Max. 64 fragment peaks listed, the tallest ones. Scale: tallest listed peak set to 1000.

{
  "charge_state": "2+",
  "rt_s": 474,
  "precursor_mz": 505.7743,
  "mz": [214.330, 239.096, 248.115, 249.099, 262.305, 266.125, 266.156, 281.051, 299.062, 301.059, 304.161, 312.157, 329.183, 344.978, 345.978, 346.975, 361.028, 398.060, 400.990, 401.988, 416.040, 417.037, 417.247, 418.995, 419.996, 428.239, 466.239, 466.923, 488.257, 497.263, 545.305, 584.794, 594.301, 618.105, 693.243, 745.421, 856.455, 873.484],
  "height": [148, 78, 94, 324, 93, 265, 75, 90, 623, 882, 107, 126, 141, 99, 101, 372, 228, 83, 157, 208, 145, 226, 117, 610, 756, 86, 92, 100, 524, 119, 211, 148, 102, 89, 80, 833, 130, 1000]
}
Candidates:
- HQK[Lactyl]QLER, 75%
Precursor neutral mass: 1009.534 Da
Explained peaks: 304.161 is y2 | 417.247 is y3 | 545.305 is y4 | 745.421 is y5 | 873.484 is y6 | 266.125 is b2 | 466.239 is b3 | 594.301 is b4 | 856.455 is y6-NH3 | 428.239 is y6-H2O++ | 248.115 is b2-H2O | 249.099 is b2-NH3 | 497.263 is precursor-NH3++

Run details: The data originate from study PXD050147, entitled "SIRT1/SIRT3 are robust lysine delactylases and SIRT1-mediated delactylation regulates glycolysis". The sample material stems from Homo sapiens. Digested with trypsin. MS instrument: Q Exactive HF | fragmentation: HCD.